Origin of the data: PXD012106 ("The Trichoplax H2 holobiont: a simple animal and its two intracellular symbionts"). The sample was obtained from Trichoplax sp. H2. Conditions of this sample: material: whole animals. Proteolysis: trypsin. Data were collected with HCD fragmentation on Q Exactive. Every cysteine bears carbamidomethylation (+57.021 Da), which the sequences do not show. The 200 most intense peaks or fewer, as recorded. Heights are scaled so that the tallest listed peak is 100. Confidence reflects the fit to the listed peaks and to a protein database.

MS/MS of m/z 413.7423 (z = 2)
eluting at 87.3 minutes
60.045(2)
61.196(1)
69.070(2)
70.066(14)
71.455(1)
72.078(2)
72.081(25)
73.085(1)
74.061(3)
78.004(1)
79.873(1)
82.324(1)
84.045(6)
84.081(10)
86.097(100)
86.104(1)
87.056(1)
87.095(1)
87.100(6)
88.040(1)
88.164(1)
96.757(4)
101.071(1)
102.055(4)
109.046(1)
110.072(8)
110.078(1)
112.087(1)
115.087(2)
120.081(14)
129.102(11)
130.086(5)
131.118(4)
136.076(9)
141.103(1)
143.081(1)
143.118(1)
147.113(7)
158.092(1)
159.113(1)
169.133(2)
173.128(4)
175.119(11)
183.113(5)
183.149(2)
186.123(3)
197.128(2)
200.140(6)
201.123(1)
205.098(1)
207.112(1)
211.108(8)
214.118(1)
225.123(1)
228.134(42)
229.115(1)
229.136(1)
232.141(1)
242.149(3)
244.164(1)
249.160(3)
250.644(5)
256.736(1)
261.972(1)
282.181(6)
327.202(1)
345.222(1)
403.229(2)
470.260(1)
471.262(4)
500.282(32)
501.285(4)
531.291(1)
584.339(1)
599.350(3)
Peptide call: LNVPVER
Assignment confidence: 95%
Lower-ranked matches: -
Mods: none | Bonds covered: 4 of 6 | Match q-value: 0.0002 | Protein: Transporter (TRIADDRAFT_27813, B3S1L0) | Position in protein: 339-345 | Residues whose order the peaks leave open: L1-N2, V5-E6
Interpreted peaks: 70.066: imm(P), 72.081: imm(V), 73.085: imm(V) M+1, 84.045: imm(E-H2O), 86.097: imm(L/I), 87.056: imm(N), 102.055: imm(E), 112.087: imm(R-NH3), 158.092: y1-NH3, 169.133: internal VP-CO, 175.119: y1, 186.123: internal NV-CO, 197.128: internal VP, 200.140: a2, 211.108: b2-NH3, 214.118: internal NV, 228.134: b2, 229.136: b2 M+1, 250.644: y4^2, 327.202: b3, 403.229: y3, 500.282: y4, 501.285: y4 M+1, 599.350: y5